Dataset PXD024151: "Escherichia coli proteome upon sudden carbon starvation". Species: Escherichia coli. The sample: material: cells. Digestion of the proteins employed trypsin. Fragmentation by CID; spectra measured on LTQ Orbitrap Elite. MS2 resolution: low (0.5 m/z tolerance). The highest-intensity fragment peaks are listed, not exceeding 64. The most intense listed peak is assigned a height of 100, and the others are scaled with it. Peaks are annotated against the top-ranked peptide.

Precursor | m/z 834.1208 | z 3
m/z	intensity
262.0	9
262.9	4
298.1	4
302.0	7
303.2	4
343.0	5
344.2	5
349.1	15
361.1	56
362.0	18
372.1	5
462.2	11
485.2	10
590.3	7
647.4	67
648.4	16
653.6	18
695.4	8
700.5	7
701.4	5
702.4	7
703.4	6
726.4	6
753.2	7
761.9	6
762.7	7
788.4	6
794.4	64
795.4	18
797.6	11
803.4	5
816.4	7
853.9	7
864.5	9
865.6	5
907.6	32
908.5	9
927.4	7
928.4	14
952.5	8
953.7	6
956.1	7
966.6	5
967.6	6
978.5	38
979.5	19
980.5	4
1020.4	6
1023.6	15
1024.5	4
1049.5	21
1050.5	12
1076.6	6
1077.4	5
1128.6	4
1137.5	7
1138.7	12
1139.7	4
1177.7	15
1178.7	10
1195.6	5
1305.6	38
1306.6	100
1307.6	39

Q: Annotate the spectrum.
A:
mz,ion
349.1,y3 +CVK
462.2,y4 +L
590.3,y5 +Q
647.4,y6 +G
794.4,y7 +F
907.6,y8 +L
978.5,y9 +A
1049.5,y10 +A
1305.6,y12 +QQ
372.1,b4
485.2,b5 +I
695.4,b7 +PI
952.5,b10 +SGI
1023.6,b11 +A
1195.6,b13 +GD
726.4,b15^2+ +QQ
761.9,b16^2+ +A
797.6,b17^2+ +A
853.9,b18^2+ +L
927.4,b19^2+ +F
956.1,b20^2+ +G
1076.6,b22^2+ +QL
788.4,b17-H2O^2+
653.6,y12^2+ or b14-H2O^2+
1177.7,y11 or b24^2+
648.4,y6 isotope
795.4,y7 isotope
908.5,y8 isotope
979.5,y9 isotope
1024.5,b11 isotope
1050.5,y10 isotope

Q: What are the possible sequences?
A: GGTRIPISGIAGDQQAALFGQLCVK, 99%

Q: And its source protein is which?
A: Glycerol kinase (glpK, P0A6F4), residues 234 to 258.

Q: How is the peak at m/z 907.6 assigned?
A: Assignment for m/z 907.6: y8, i.e. the last 8 residues (LFGQLCVK), charge 1+.

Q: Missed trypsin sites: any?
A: The chain stayed uncut after R4, which makes 1.